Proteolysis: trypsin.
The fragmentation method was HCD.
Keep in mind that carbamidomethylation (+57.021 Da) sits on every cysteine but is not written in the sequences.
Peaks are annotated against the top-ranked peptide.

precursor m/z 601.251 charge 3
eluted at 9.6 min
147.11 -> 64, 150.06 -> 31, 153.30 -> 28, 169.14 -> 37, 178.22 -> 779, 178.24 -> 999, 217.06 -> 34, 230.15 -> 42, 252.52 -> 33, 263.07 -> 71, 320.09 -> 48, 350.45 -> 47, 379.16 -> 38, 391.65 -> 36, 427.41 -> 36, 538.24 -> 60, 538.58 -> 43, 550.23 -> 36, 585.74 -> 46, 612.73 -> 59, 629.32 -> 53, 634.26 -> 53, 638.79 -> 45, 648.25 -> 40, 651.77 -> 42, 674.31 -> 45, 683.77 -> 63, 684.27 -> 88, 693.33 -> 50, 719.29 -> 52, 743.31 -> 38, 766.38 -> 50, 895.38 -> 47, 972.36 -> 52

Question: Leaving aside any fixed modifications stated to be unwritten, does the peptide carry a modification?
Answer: Yes, the peptide is modified: oxidation on M1 and oxidation on M16.

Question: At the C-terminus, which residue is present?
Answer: Residue: lysine (K).

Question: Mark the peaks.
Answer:
y1 +K 147.11
y7 693.33
b2 +M[+15.9949]D 263.07
b3 +G 320.09
b9 972.36
b11^2+ +HD 612.73
b12^2+ +A 648.25
b13^2+ +A 683.77
b14^2+ +A 719.29
y2-CH4SO 230.15
y7-CH4SO 629.32
y8-CH4SO 766.38
b13^2+ iso1 684.27

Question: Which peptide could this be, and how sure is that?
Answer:
#1 M[+15.9949]DGAAHNCVHDAAAAM[+15.9949]K (confidence 99%)

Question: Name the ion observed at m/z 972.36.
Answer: The ion at m/z 972.36 is b9, corresponding to the first 9 residues (MDGAAHNCV), charge 1+.

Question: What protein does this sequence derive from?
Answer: Small RNA degrading nuclease 3 (SDN3, Q8RXK2), residues 278 to 294 (not unique: other genes encoding it, 1).

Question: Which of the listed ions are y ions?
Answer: y1 and y7.

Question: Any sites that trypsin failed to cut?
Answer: Missed cleavages: none.